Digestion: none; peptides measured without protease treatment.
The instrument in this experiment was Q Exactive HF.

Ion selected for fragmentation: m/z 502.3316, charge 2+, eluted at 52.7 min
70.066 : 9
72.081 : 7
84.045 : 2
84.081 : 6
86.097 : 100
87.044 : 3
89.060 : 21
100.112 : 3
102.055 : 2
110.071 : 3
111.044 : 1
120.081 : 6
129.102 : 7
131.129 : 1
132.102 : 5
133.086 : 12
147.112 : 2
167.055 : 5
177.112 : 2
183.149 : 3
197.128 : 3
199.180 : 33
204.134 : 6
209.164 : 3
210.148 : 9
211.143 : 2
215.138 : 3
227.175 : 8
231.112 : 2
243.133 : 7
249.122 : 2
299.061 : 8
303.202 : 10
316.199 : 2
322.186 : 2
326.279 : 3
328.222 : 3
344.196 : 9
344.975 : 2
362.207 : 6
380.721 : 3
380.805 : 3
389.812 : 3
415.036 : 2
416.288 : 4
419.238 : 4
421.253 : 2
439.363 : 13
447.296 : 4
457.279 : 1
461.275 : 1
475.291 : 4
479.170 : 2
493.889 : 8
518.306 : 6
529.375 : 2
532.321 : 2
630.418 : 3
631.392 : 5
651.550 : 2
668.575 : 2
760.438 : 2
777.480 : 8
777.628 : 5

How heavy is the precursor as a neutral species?
That works out to 1002.649 Da: (m/z − 1.00728) × 2.

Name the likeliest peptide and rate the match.
IIFTLIVGK (very high, 99%)

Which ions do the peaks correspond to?
72.081 V immonium | 84.081 K-17 immonium | 86.097 L/I immonium | 120.081 F immonium | 129.102 y1-18 | 147.112 y1 | 197.128 internal TL-18 | 199.180 a2 | 204.134 y2 | 209.164 b2-18 | 215.138 internal TL | 227.175 b2 | 231.112 internal FT-18 | 249.122 internal FT | 303.202 y3 | 328.222 internal TLI | 344.196 internal IFT-18 | 362.207 internal IFT | 416.288 y4 | 447.296 a4 | 457.279 b4-18 | 475.291 b4 | 529.375 y5 | 630.418 y6 | 777.480 y7

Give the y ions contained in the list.
y1, y2, y3, y4, y5, y6 and y7.